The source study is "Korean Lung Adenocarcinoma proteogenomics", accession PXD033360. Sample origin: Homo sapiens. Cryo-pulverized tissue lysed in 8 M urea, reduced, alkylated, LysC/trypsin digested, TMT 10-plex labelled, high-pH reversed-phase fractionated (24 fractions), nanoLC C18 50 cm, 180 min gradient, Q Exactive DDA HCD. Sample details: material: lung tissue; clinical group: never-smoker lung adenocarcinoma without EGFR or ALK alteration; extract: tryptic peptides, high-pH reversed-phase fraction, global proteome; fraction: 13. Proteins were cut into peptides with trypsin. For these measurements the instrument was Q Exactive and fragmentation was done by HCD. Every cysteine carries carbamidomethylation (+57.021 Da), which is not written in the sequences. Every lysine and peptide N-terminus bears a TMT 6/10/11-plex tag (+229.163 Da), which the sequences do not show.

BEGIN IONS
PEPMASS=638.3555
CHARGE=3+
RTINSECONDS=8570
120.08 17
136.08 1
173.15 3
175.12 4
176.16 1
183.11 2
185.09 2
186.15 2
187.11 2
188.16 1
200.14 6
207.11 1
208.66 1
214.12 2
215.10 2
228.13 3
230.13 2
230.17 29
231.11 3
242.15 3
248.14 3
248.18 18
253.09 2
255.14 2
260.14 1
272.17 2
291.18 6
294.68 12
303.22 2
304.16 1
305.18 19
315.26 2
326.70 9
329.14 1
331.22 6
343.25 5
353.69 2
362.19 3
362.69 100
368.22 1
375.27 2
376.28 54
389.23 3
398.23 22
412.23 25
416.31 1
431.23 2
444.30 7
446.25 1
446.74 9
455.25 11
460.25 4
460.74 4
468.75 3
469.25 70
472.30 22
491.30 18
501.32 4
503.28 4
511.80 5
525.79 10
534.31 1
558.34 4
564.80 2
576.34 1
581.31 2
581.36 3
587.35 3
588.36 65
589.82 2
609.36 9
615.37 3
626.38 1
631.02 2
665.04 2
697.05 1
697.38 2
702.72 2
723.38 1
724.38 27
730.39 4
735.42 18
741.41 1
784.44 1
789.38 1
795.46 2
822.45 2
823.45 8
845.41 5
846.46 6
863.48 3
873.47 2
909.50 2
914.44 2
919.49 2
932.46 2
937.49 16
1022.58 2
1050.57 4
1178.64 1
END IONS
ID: LEHDVNIQFPDK, confident, 99%
Modifications: only the fixed ones | Calculated mass: 1912.0460 Da | Matched intensity: 75% | Bonds covered: 11 of 11 | Protein match: Vigilin (HDLBP, Q00341) | Location: 1080-1091 | Taxon: Homo sapiens | Stretches of unproven order: none
Ion assignments: [(120.08, "imm. F"), (187.11, "internal DV-CO"), (200.14, "internal NI-CO"), (214.12, "internal VN"), (215.10, "internal DV"), (228.13, "internal NI"), (230.17, "whole tag"), (242.15, "internal IQ"), (253.09, "internal HD"), (294.68, "y_3^2"), (305.18, "b_3^2"), (315.26, "a_1"), (329.14, "internal DVN"), (343.25, "b_1"), (353.69, "b_4-H2O^2"), (362.69, "b_4^2"), (368.22, "y_4^2"), (376.28, "y_1"), (412.23, "b_5^2"), (444.30, "a_2"), (460.25, "b_6-H2O^2"), (460.74, "b_6-NH3^2"), (469.25, "b_6^2"), (472.30, "b_2"), (491.30, "y_2"), (525.79, "b_7^2"), (581.31, "b_8-NH3^2"), (581.36, "a_3"), (588.36, "y_3"), (589.82, "b_8^2"), (609.36, "b_3"), (724.38, "b_4"), (735.42, "y_4"), (795.46, "a_5"), (823.45, "b_5"), (846.46, "y_5-NH3"), (863.48, "y_5"), (909.50, "a_6"), (937.49, "b_6"), (1022.58, "a_7"), (1050.57, "b_7"), (1178.64, "b_8")]